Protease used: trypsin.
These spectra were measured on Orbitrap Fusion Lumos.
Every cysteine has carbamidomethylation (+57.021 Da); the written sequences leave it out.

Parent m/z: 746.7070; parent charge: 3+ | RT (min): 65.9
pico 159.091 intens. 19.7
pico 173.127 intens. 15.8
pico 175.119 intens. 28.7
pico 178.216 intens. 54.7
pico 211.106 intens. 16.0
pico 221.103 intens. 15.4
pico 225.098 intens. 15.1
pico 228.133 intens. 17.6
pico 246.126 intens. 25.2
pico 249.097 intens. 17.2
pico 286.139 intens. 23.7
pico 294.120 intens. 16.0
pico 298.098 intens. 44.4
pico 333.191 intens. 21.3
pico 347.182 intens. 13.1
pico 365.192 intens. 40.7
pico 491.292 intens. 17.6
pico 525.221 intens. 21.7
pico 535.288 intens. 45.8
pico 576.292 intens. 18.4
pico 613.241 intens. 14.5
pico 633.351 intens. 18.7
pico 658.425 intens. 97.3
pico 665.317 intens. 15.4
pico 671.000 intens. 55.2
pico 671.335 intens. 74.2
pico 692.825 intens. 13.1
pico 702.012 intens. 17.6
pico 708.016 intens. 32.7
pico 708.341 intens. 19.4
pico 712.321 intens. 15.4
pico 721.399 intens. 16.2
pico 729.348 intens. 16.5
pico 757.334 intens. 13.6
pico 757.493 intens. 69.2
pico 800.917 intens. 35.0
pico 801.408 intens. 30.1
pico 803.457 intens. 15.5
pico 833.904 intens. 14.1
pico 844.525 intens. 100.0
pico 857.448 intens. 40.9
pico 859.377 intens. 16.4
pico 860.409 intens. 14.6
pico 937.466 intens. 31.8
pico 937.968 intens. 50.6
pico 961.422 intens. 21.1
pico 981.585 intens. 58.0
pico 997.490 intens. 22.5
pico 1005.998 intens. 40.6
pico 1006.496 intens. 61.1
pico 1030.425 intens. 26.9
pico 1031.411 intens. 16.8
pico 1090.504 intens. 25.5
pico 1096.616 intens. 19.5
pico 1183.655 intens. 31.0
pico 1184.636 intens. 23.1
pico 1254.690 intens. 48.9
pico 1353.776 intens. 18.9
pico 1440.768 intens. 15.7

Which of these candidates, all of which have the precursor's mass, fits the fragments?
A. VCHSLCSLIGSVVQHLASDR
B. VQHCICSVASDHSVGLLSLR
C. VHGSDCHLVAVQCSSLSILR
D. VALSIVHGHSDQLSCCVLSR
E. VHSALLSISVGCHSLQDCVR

Option B: VQHCICSVASDHSVGLLSLR. How many b and y ions does each candidate match? 1 for A, 17 for B, 1 for C, 1 for D and 1 for E.

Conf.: 0.99
Labelled peaks: 175.119 y1 | 211.106 b2-NH3 | 225.098 internal-HS | 228.133 b2 | 298.098 internal-HC | 347.182 b3-H2O | 365.192 b3 | 491.292 y9^2 | 525.221 b4 | 658.425 y6 | 671.000 y18^3 | 671.335 y18^3 13C | 757.493 y7 | 800.917 y15^2 | 844.525 y8 | 857.448 y16^2 | 937.466 y17^2 | 937.968 y17^2 13C | 981.585 y9 | 997.490 y18-NH3^2 | 1005.998 y18^2 | 1006.496 y18^2 13C | 1096.616 y10 | 1183.655 y11 | 1254.690 y12 | 1440.768 y14